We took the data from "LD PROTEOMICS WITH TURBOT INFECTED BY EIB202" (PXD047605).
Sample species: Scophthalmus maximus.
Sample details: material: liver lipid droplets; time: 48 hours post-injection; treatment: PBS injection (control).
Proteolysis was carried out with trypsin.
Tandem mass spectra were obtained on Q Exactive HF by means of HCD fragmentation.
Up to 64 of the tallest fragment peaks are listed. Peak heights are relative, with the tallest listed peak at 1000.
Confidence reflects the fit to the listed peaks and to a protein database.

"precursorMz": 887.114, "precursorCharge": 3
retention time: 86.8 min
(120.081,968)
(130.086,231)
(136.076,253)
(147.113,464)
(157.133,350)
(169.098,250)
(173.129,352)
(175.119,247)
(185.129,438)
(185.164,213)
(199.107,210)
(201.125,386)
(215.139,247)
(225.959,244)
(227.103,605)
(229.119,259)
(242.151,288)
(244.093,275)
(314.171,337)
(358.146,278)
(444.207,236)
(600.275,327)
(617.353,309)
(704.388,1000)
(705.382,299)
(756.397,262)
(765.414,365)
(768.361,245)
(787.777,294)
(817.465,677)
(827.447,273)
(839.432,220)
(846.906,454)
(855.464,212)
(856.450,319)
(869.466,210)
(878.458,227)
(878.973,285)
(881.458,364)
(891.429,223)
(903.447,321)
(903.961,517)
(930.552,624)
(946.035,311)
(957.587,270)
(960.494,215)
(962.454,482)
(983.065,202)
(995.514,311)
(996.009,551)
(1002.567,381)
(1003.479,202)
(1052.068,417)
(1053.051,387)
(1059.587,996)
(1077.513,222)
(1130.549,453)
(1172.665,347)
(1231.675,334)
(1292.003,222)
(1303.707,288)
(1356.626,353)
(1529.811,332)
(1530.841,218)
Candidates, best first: {"ALELFSDDAPAPEMLEILSEDILK": 0.90}
Mods: none
Formula: C119H191N25O41S
Calculated monoisotopic mass: 2658.3350 Da
Share of listed intensity explained: 54%
Residues whose order the peaks leave open: A1-L2, L4-A9, P10-A11, P12-E13, E20-L23
Labelled peaks:
147.113 y1+
617.353 y5+
704.388 y6+
817.465 y7+
930.552 y8+
1059.587 y9+
1172.665 y10+
1303.707 y11+
1529.811 y13+
765.414 y13++
185.129 b2+
314.171 b3+
962.454 b9+
1130.549 b11+
1356.626 b13+
130.086 y1-NH3+
756.397 y13-H2O++
157.133 a2+
881.458 precursor-NH3+++
169.098 internal AP
173.129 internal LS-CO
199.107 internal PE-CO
201.125 internal LS
227.103 internal PE
229.119 internal DI
358.146 internal PEM
600.275 internal PEMLE
120.081 imm F